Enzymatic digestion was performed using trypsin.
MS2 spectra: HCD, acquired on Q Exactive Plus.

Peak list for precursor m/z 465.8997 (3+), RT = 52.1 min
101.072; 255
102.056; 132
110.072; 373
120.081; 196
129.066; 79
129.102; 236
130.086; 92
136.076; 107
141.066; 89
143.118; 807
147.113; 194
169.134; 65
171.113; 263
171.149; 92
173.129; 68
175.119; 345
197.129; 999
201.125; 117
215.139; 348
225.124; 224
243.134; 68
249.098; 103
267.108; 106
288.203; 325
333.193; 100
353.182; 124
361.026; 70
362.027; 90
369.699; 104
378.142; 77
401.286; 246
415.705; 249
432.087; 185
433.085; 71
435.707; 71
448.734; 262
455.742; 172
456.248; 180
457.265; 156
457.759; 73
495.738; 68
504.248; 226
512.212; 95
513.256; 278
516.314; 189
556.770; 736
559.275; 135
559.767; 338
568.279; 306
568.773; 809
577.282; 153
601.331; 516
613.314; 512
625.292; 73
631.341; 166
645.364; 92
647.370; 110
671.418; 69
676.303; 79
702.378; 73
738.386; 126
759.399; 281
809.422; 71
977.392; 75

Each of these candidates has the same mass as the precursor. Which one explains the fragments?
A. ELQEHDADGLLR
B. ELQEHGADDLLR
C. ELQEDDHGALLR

Choice B (ELQEHGADDLLR).

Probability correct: 99%
What each peak is:
m/z 101.072: Q immonium
m/z 102.056: a1
m/z 110.072: H immonium
m/z 175.119: y1
m/z 215.139: a2
m/z 225.124: b2-H2O
m/z 243.134: b2
m/z 288.203: y2
m/z 353.182: b3-H2O
m/z 401.286: y3
m/z 448.734: y8++
m/z 504.248: y9-H2O++
m/z 513.256: y9++
m/z 516.314: y4
m/z 568.279: y10-H2O++
m/z 568.773: y10-NH3++
m/z 577.282: y10++
m/z 631.341: y5
m/z 676.303: b6-H2O
m/z 702.378: y6
m/z 759.399: y7
m/z 977.392: b9-H2O